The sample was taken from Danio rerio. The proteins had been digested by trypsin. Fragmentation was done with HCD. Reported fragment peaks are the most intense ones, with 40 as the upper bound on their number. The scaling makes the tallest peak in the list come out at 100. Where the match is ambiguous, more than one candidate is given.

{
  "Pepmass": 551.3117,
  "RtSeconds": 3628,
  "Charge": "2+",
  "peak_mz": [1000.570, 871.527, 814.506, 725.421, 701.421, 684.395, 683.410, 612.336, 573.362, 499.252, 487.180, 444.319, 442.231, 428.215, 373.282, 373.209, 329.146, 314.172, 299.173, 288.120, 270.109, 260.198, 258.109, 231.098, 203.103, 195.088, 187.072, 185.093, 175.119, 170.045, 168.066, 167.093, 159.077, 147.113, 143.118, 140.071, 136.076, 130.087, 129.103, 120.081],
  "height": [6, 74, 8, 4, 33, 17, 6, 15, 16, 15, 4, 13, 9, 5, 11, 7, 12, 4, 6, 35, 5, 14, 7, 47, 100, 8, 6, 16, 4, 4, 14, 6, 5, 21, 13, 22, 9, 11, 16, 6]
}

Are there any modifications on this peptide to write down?
None.

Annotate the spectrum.
147.113 -> y1 | 260.198 -> y2 | 373.282 -> y3 | 444.319 -> y4 | 573.362 -> y5 | 701.421 -> y6 | 814.506 -> y7 | 871.527 -> y8 | 1000.570 -> y9 | 231.098 -> b2 | 288.120 -> b3 | 129.103 -> y1-H2O | 130.087 -> y1-NH3 | 683.410 -> y6-H2O | 684.395 -> y6-NH3 | 270.109 -> b3-H2O | 203.103 -> a2 | 159.077 -> internal EG-CO | 187.072 -> internal EG | 258.109 -> internal QE | 299.173 -> internal GIQ | 314.172 -> internal EAL | 329.146 -> internal QEA | 428.215 -> internal EGIQ | 442.231 -> internal IQEA

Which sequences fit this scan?
TEGIQEALLK - 99%

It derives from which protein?
Vitellogenin 2 (vtg2, Q1MTC4), residues 684 to 693.